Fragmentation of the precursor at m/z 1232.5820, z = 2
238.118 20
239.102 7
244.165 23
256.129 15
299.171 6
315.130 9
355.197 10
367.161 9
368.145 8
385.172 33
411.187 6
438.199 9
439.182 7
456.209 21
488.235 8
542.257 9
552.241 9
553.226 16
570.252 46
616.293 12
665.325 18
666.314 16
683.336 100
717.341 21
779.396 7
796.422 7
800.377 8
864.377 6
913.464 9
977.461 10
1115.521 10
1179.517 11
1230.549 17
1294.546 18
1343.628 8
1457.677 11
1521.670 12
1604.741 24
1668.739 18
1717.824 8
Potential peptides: no reliable match
Observed mass: 2463.149 Da

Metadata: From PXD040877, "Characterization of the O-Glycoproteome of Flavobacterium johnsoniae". Organism(s): Flavobacterium johnsoniae UW101. Conditions of this sample: strain: UW101; extract: SDS-PAGE gel bands, trypsin digest. enzyme=trypsin. Measured on Orbitrap Fusion Lumos.